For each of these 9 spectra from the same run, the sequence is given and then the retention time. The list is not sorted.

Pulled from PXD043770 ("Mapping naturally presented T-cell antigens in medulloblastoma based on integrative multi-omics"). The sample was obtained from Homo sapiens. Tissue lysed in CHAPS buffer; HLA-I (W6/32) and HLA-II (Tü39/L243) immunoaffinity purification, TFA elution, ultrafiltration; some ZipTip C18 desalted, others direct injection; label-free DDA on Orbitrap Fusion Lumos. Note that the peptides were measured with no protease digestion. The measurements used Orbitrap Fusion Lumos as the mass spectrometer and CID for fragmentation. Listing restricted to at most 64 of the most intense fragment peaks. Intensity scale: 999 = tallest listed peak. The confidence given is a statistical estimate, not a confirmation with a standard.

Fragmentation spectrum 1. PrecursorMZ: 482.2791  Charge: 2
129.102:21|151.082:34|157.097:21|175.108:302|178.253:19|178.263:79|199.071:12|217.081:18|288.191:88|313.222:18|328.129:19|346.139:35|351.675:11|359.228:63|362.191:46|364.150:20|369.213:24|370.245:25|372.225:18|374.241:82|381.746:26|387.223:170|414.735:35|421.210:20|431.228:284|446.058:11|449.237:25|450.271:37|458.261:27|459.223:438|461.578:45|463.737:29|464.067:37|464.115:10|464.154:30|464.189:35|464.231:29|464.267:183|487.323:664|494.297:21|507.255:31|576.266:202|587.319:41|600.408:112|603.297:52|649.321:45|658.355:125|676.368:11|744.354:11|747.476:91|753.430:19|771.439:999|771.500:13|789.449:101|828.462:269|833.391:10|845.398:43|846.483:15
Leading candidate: ESFIKAIGV, almost certain
Assigned peaks:
129.102:21 [?]|151.082:34 [?]|157.097:21 [y(2)-H2O]|175.108:302 [y(2)]|178.253:19 [?]|178.263:79 [?]|199.071:12 [b(2)-H2O]|217.081:18 [b(2)]|288.191:88 [y(3)]|313.222:18 [internal IKA]|328.129:19 [?]|346.139:35 [b(3)-H2O]|351.675:11 [?]|359.228:63 [y(4)]|362.191:46 [?]|364.150:20 [b(3)]|369.213:24 [?]|370.245:25 [internal KAIG]|372.225:18 [?]|374.241:82 [y(7)²⁺]|381.746:26 [?]|387.223:170 [?]|414.735:35 [b(8)-H2O²⁺]|421.210:20 [?]|431.228:284 [?]|446.058:11 [?]|449.237:25 [?]|450.271:37 [?]|458.261:27 [?]|459.223:438 [b(4)-H2O]|461.578:45 [?]|463.737:29 [?]|464.067:37 [?]|464.115:10 [?]|464.154:30 [?]|464.189:35 [?]|464.231:29 [?]|464.267:183 [?]|487.323:664 [y(5)]|494.297:21 [?]|507.255:31 [?]|576.266:202 [?]|587.319:41 [b(5)-H2O]|600.408:112 [y(6)]|603.297:52 [?]|649.321:45 [?]|658.355:125 [b(6)-H2O]|676.368:11 [b(6)]|744.354:11 [?]|747.476:91 [y(7)]|753.430:19 [?]|771.439:999 [b(7)-H2O]|771.500:13 [?]|789.449:101 [b(7)]|828.462:269 [b(8)-H2O]|833.391:10 [?]|845.398:43 [?]|846.483:15 [?]
Eluted at 64.3 min

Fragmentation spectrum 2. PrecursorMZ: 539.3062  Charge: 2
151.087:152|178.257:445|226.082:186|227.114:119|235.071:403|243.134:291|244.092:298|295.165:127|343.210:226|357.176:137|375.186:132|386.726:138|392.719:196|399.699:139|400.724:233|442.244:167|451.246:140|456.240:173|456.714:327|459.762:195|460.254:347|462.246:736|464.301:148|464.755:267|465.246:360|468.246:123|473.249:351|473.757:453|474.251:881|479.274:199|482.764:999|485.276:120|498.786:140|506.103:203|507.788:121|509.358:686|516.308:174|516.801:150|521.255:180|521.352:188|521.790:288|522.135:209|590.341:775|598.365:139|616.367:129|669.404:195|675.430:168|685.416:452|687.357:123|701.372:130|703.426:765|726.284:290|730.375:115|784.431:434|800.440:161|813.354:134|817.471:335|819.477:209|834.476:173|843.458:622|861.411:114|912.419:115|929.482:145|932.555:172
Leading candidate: SRAFKINEL, almost certain
Assigned peaks:
151.087:152 [?]|178.257:445 [?]|226.082:186 [?]|227.114:119 [b(2)-NH3]|235.071:403 [?]|243.134:291 [y(2)-H2O]|244.092:298 [?]|295.165:127 [?]|343.210:226 [b(6)-H2O²⁺]|357.176:137 [y(3)-H2O]|375.186:132 [y(3)]|386.726:138 [?]|392.719:196 [?]|399.699:139 [?]|400.724:233 [b(7)-NH3²⁺]|442.244:167 [?]|451.246:140 [?]|456.240:173 [?]|456.714:327 [?]|459.762:195 [?]|460.254:347 [?]|462.246:736 [b(4)]|464.301:148 [?]|464.755:267 [b(8)-H2O²⁺]|465.246:360 [b(8)-NH3²⁺]|468.246:123 [?]|473.249:351 [?]|473.757:453 [b(8)²⁺]|474.251:881 [?]|479.274:199 [?]|482.764:999 [?]|485.276:120 [?]|498.786:140 [?]|506.103:203 [?]|507.788:121 [?]|509.358:686 [?]|516.308:174 [?]|516.801:150 [?]|521.255:180 [?]|521.352:188 [?]|521.790:288 [?]|522.135:209 [?]|590.341:775 [b(5)]|598.365:139 [?]|616.367:129 [y(5)]|669.404:195 [?]|675.430:168 [a(6)]|685.416:452 [b(6)-H2O]|687.357:123 [?]|701.372:130 [?]|703.426:765 [b(6)]|726.284:290 [?]|730.375:115 [?]|784.431:434 [?]|800.440:161 [b(7)-NH3]|813.354:134 [?]|817.471:335 [b(7)]|819.477:209 [?]|834.476:173 [y(7)]|843.458:622 [?]|861.411:114 [?]|912.419:115 [?]|929.482:145 [b(8)-NH3]|932.555:172 [?]
Eluted at 44.7 min

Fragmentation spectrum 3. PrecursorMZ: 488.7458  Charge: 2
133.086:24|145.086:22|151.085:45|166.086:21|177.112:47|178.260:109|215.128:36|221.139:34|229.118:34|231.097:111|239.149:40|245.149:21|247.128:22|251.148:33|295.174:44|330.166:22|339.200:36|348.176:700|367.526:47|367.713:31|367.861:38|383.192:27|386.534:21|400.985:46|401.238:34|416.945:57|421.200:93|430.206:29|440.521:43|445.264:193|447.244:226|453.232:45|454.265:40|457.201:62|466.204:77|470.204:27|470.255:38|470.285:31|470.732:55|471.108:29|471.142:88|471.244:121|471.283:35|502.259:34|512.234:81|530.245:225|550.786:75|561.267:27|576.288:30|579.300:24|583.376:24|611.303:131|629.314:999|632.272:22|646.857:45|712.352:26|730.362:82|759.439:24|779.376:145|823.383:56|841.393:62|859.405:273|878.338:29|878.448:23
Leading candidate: ETVAEVTEV, almost certain
Assigned peaks:
133.086:24 [?]|145.086:22 [?]|151.085:45 [?]|166.086:21 [?]|177.112:47 [?]|178.260:109 [?]|215.128:36 [?]|221.139:34 [?]|229.118:34 [y(2)-H2O]|231.097:111 [b(2)]|239.149:40 [?]|245.149:21 [?]|247.128:22 [y(2)]|251.148:33 [?]|295.174:44 [?]|330.166:22 [b(3)]|339.200:36 [?]|348.176:700 [y(3)]|367.526:47 [?]|367.713:31 [?]|367.861:38 [?]|383.192:27 [b(4)-H2O]|386.534:21 [?]|400.985:46 [?]|401.238:34 [?]|416.945:57 [?]|421.200:93 [?]|430.206:29 [?]|440.521:43 [?]|445.264:193 [?]|447.244:226 [y(4)]|453.232:45 [?]|454.265:40 [?]|457.201:62 [?]|466.204:77 [?]|470.204:27 [?]|470.255:38 [?]|470.285:31 [?]|470.732:55 [?]|471.108:29 [?]|471.142:88 [?]|471.244:121 [?]|471.283:35 [?]|502.259:34 [?]|512.234:81 [b(5)-H2O]|530.245:225 [b(5)]|550.786:75 [?]|561.267:27 [?]|576.288:30 [y(5)]|579.300:24 [?]|583.376:24 [?]|611.303:131 [b(6)-H2O]|629.314:999 [b(6)]|632.272:22 [?]|646.857:45 [?]|712.352:26 [b(7)-H2O]|730.362:82 [b(7)]|759.439:24 [?]|779.376:145 [?]|823.383:56 [?]|841.393:62 [b(8)-H2O]|859.405:273 [b(8)]|878.338:29 [?]|878.448:23 [?]
Eluted at 51.6 min

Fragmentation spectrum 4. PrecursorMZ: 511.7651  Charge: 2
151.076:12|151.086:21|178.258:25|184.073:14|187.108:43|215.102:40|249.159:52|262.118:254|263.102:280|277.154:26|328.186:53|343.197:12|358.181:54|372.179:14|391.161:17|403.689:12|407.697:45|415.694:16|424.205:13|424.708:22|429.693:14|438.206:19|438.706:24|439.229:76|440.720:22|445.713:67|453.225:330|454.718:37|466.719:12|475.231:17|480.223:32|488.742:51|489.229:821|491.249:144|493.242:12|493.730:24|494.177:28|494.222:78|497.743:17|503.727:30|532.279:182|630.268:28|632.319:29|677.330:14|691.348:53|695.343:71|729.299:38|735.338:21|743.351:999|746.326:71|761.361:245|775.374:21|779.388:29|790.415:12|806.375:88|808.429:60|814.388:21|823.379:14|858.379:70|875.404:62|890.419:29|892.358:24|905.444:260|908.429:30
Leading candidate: DVIYPM[+15.9949]AVV, almost certain
Assigned peaks:
151.076:12 [?]|151.086:21 [?]|178.258:25 [?]|184.073:14 [?]|187.108:43 [a(2)]|215.102:40 [b(2)]|249.159:52 [?]|262.118:254 [?]|263.102:280 [?]|277.154:26 [?]|328.186:53 [b(3)]|343.197:12 [?]|358.181:54 [?]|372.179:14 [?]|391.161:17 [?]|403.689:12 [?]|407.697:45 [?]|415.694:16 [?]|424.205:13 [?]|424.708:22 [?]|429.693:14 [?]|438.206:19 [?]|438.706:24 [?]|439.229:76 [?]|440.720:22 [?]|445.713:67 [?]|453.225:330 [?]|454.718:37 [?]|466.719:12 [?]|475.231:17 [?]|480.223:32 [?]|488.742:51 [?]|489.229:821 [?]|491.249:144 [b(4)]|493.242:12 [?]|493.730:24 [?]|494.177:28 [?]|494.222:78 [?]|497.743:17 [?]|503.727:30 [?]|532.279:182 [y(5)]|630.268:28 [?]|632.319:29 [?]|677.330:14 [?]|691.348:53 [?]|695.343:71 [y(6)]|729.299:38 [?]|735.338:21 [b(6)]|743.351:999 [?]|746.326:71 [?]|761.361:245 [?]|775.374:21 [?]|779.388:29 [?]|790.415:12 [?]|806.375:88 [b(7)]|808.429:60 [y(7)]|814.388:21 [?]|823.379:14 [?]|858.379:70 [?]|875.404:62 [?]|890.419:29 [?]|892.358:24 [?]|905.444:260 [b(8)]|908.429:30 [?]
Eluted at 74.8 min

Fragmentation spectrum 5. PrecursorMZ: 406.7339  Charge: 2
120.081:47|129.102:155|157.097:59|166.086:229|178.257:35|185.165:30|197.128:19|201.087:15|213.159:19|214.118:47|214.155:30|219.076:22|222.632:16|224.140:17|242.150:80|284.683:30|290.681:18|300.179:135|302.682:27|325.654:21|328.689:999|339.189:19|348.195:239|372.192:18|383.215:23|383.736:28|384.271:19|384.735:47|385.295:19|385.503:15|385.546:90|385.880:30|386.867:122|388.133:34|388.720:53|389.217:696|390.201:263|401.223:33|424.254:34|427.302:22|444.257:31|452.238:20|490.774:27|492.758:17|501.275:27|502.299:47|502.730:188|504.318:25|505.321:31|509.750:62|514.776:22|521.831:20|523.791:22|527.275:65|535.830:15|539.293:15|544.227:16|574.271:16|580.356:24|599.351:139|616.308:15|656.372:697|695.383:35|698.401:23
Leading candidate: GVGPIRDV, almost certain
Assigned peaks:
120.081:47 [?]|129.102:155 [a(2)]|157.097:59 [b(2)]|166.086:229 [?]|178.257:35 [?]|185.165:30 [?]|197.128:19 [?]|201.087:15 [?]|213.159:19 [?]|214.118:47 [b(3)]|214.155:30 [?]|219.076:22 [?]|222.632:16 [?]|224.140:17 [?]|242.150:80 [?]|284.683:30 [?]|290.681:18 [b(6)²⁺]|300.179:135 [y(5)²⁺]|302.682:27 [?]|325.654:21 [?]|328.689:999 [y(6)²⁺]|339.189:19 [b(7)-H2O²⁺]|348.195:239 [b(7)²⁺]|372.192:18 [?]|383.215:23 [?]|383.736:28 [?]|384.271:19 [?]|384.735:47 [?]|385.295:19 [?]|385.503:15 [?]|385.546:90 [?]|385.880:30 [?]|386.867:122 [?]|388.133:34 [?]|388.720:53 [?]|389.217:696 [y(3)]|390.201:263 [?]|401.223:33 [?]|424.254:34 [b(5)]|427.302:22 [?]|444.257:31 [?]|452.238:20 [?]|490.774:27 [?]|492.758:17 [?]|501.275:27 [?]|502.299:47 [y(4)]|502.730:188 [?]|504.318:25 [?]|505.321:31 [?]|509.750:62 [?]|514.776:22 [?]|521.831:20 [?]|523.791:22 [?]|527.275:65 [?]|535.830:15 [?]|539.293:15 [?]|544.227:16 [?]|574.271:16 [?]|580.356:24 [b(6)]|599.351:139 [y(5)]|616.308:15 [?]|656.372:697 [y(6)]|695.383:35 [b(7)]|698.401:23 [?]
Eluted at 40.5 min

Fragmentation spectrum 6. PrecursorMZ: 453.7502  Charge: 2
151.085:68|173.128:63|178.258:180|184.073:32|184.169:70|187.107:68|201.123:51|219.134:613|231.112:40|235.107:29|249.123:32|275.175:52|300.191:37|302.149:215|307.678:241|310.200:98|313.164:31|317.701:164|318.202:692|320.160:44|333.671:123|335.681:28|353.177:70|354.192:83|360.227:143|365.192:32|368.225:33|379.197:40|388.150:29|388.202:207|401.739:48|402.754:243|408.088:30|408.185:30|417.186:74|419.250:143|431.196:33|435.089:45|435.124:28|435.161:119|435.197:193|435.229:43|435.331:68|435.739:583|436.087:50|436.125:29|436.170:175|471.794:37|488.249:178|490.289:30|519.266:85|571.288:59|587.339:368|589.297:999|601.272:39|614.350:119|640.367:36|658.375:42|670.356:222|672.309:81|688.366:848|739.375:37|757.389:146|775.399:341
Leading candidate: FTAPATVSL, almost certain
Assigned peaks:
151.085:68 [?]|173.128:63 [?]|178.258:180 [?]|184.073:32 [?]|184.169:70 [?]|187.107:68 [internal VS]|201.123:51 [y(2)-H2O]|219.134:613 [y(2)]|231.112:40 [b(2)-H2O]|235.107:29 [?]|249.123:32 [b(2)]|275.175:52 [?]|300.191:37 [y(3)-H2O]|302.149:215 [b(3)-H2O]|307.678:241 [?]|310.200:98 [?]|313.164:31 [?]|317.701:164 [?]|318.202:692 [y(3)]|320.160:44 [b(3)]|333.671:123 [?]|335.681:28 [?]|353.177:70 [?]|354.192:83 [?]|360.227:143 [?]|365.192:32 [?]|368.225:33 [?]|379.197:40 [?]|388.150:29 [?]|388.202:207 [?]|401.739:48 [?]|402.754:243 [?]|408.088:30 [?]|408.185:30 [?]|417.186:74 [?]|419.250:143 [y(4)]|431.196:33 [?]|435.089:45 [?]|435.124:28 [?]|435.161:119 [?]|435.197:193 [?]|435.229:43 [?]|435.331:68 [?]|435.739:583 [?]|436.087:50 [?]|436.125:29 [?]|436.170:175 [?]|471.794:37 [?]|488.249:178 [b(5)]|490.289:30 [y(5)]|519.266:85 [?]|571.288:59 [b(6)-H2O]|587.339:368 [y(6)]|589.297:999 [b(6)]|601.272:39 [?]|614.350:119 [?]|640.367:36 [y(7)-H2O]|658.375:42 [y(7)]|670.356:222 [b(7)-H2O]|672.309:81 [?]|688.366:848 [b(7)]|739.375:37 [?]|757.389:146 [b(8)-H2O]|775.399:341 [b(8)]
Eluted at 66.7 min

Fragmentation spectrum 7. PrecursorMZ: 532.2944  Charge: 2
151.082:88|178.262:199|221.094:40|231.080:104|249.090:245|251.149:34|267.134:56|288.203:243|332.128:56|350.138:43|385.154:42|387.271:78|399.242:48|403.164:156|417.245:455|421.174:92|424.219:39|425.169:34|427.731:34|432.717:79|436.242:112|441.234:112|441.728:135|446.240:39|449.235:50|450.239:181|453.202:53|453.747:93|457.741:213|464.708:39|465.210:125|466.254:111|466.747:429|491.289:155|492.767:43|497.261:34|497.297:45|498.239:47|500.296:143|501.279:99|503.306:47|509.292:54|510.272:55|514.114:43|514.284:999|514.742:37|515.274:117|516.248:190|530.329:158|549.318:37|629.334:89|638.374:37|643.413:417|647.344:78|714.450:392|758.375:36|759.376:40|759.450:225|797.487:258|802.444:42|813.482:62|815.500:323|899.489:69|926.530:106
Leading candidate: M[+15.9949]TTAILERL, almost certain
Assigned peaks:
151.082:88 [?]|178.262:199 [?]|221.094:40 [a(2)]|231.080:104 [b(2)-H2O]|249.090:245 [b(2)]|251.149:34 [?]|267.134:56 [?]|288.203:243 [y(2)]|332.128:56 [b(3)-H2O]|350.138:43 [b(3)]|385.154:42 [?]|387.271:78 [?]|399.242:48 [?]|403.164:156 [b(4)-H2O]|417.245:455 [y(3)]|421.174:92 [b(4)]|424.219:39 [?]|425.169:34 [?]|427.731:34 [?]|432.717:79 [?]|436.242:112 [?]|441.234:112 [?]|441.728:135 [?]|446.240:39 [?]|449.235:50 [?]|450.239:181 [?]|453.202:53 [?]|453.747:93 [?]|457.741:213 [b(8)-H2O²⁺]|464.708:39 [?]|465.210:125 [?]|466.254:111 [?]|466.747:429 [b(8)²⁺]|491.289:155 [?]|492.767:43 [?]|497.261:34 [?]|497.297:45 [?]|498.239:47 [?]|500.296:143 [precursor-CH4SO²⁺]|501.279:99 [?]|503.306:47 [?]|509.292:54 [?]|510.272:55 [?]|514.114:43 [?]|514.284:999 [?]|514.742:37 [?]|515.274:117 [?]|516.248:190 [b(5)-H2O]|530.329:158 [y(4)]|549.318:37 [?]|629.334:89 [b(6)-H2O]|638.374:37 [?]|643.413:417 [y(5)]|647.344:78 [b(6)]|714.450:392 [y(6)]|758.375:36 [b(7)-H2O]|759.376:40 [?]|759.450:225 [?]|797.487:258 [y(7)-H2O]|802.444:42 [?]|813.482:62 [?]|815.500:323 [y(7)]|899.489:69 [?]|926.530:106 [?]
Eluted at 58.3 min

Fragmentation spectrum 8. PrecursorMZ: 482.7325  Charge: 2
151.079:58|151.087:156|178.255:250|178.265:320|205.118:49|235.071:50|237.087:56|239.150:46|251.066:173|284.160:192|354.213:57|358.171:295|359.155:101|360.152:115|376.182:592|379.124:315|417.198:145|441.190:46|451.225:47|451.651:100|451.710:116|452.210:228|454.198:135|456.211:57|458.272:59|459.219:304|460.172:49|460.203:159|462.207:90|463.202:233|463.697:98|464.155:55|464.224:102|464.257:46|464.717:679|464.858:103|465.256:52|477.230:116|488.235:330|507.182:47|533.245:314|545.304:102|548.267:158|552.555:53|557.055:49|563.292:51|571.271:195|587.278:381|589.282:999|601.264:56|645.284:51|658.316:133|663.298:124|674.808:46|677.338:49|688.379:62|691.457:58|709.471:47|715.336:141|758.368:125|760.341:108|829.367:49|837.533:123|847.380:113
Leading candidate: STIDATGNSV, almost certain
Assigned peaks:
151.079:58 [?]|151.087:156 [?]|178.255:250 [?]|178.265:320 [?]|205.118:49 [y(2)]|235.071:50 [?]|237.087:56 [?]|239.150:46 [?]|251.066:173 [?]|284.160:192 [b(3)-H2O]|354.213:57 [?]|358.171:295 [y(4)-H2O]|359.155:101 [y(4)-NH3]|360.152:115 [internal TGNS]|376.182:592 [y(4)]|379.124:315 [?]|417.198:145 [b(4)]|441.190:46 [?]|451.225:47 [?]|451.651:100 [?]|451.710:116 [?]|452.210:228 [?]|454.198:135 [?]|456.211:57 [?]|458.272:59 [?]|459.219:304 [y(5)-H2O]|460.172:49 [?]|460.203:159 [y(5)-NH3]|462.207:90 [?]|463.202:233 [?]|463.697:98 [?]|464.155:55 [?]|464.224:102 [?]|464.257:46 [?]|464.717:679 [?]|464.858:103 [?]|465.256:52 [?]|477.230:116 [y(5)]|488.235:330 [b(5)]|507.182:47 [?]|533.245:314 [?]|545.304:102 [?]|548.267:158 [y(6)]|552.555:53 [?]|557.055:49 [?]|563.292:51 [?]|571.271:195 [b(6)-H2O]|587.278:381 [?]|589.282:999 [b(6)]|601.264:56 [?]|645.284:51 [y(7)-H2O]|658.316:133 [?]|663.298:124 [y(7)]|674.808:46 [?]|677.338:49 [?]|688.379:62 [?]|691.457:58 [?]|709.471:47 [?]|715.336:141 [?]|758.368:125 [y(8)-H2O]|760.341:108 [b(8)]|829.367:49 [b(9)-H2O]|837.533:123 [?]|847.380:113 [b(9)]
Eluted at 36.3 min

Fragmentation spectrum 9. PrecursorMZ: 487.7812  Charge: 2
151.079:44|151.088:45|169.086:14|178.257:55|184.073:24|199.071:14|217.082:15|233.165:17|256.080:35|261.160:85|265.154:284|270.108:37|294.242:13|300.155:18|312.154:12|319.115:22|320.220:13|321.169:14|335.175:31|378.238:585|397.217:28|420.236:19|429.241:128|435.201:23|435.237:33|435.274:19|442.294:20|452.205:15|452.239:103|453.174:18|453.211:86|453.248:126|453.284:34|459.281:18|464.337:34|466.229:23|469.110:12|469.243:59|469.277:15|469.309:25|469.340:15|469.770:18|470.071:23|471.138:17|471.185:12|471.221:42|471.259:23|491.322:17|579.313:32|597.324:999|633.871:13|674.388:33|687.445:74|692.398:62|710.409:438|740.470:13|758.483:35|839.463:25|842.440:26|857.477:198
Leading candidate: DTAPVIIFV, almost certain
Assigned peaks:
151.079:44 [?]|151.088:45 [?]|169.086:14 [?]|178.257:55 [?]|184.073:24 [?]|199.071:14 [b(2)-H2O]|217.082:15 [b(2)]|233.165:17 [internal IF-CO]|256.080:35 [?]|261.160:85 [internal IF]|265.154:284 [y(2)]|270.108:37 [b(3)-H2O]|294.242:13 [?]|300.155:18 [?]|312.154:12 [?]|319.115:22 [?]|320.220:13 [?]|321.169:14 [?]|335.175:31 [?]|378.238:585 [y(3)]|397.217:28 [?]|420.236:19 [?]|429.241:128 [?]|435.201:23 [?]|435.237:33 [?]|435.274:19 [?]|442.294:20 [?]|452.205:15 [?]|452.239:103 [?]|453.174:18 [?]|453.211:86 [?]|453.248:126 [?]|453.284:34 [?]|459.281:18 [?]|464.337:34 [?]|466.229:23 [b(5)-H2O]|469.110:12 [?]|469.243:59 [?]|469.277:15 [?]|469.309:25 [?]|469.340:15 [?]|469.770:18 [?]|470.071:23 [?]|471.138:17 [?]|471.185:12 [?]|471.221:42 [?]|471.259:23 [?]|491.322:17 [y(4)]|579.313:32 [b(6)-H2O]|597.324:999 [b(6)]|633.871:13 [?]|674.388:33 [?]|687.445:74 [y(6)]|692.398:62 [b(7)-H2O]|710.409:438 [b(7)]|740.470:13 [?]|758.483:35 [y(7)]|839.463:25 [b(8)-H2O]|842.440:26 [?]|857.477:198 [b(8)]
Eluted at 92.8 min